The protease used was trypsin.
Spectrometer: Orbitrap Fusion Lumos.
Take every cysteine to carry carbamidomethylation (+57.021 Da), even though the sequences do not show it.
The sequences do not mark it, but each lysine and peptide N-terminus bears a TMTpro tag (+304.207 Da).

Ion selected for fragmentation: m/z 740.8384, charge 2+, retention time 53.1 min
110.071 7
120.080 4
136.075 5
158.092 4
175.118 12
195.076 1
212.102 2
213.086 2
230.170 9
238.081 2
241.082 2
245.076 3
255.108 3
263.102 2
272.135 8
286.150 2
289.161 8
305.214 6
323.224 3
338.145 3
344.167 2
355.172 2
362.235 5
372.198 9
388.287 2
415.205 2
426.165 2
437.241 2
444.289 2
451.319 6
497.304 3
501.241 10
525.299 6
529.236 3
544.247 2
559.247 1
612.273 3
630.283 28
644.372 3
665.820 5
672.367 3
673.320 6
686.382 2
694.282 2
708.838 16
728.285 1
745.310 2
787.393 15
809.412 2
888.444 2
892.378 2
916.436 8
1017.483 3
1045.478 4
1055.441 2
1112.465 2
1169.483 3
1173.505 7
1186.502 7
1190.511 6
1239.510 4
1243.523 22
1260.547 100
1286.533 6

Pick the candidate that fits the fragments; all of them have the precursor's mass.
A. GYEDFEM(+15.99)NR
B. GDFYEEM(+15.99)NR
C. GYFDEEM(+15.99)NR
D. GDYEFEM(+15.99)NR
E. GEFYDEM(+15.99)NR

Result: C, GYFDEEM(+15.99)NR. Compare the matched b and y ions: 6 for A, 7 for B, 9 for C, 5 for D and 5 for E.

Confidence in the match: 0.99
Peak labels:
* 120.08 = Imm-F
* 136.08 = Imm-Y
* 158.09 = y1-NH3
* 175.12 = y1
* 272.14 = y2-NH3
* 289.16 = y2
* 305.21 = whole tag
* 362.24 = b1
* 372.20 = y3-CH4SO
* 426.17 = internal YFD
* 497.30 = a2
* 501.24 = y4-CH4SO
* 525.30 = b2
* 630.28 = y5-CH4SO
* 644.37 = a3
* 672.37 = b3
* 694.28 = y5
* 708.84 = precursor-CH4SO^2
* 745.31 = y6-CH4SO
* 787.39 = b4
* 888.44 = a5
* 892.38 = y7-CH4SO
* 916.44 = b5
* 1017.48 = a6
* 1045.48 = b6
* 1055.44 = y8-CH4SO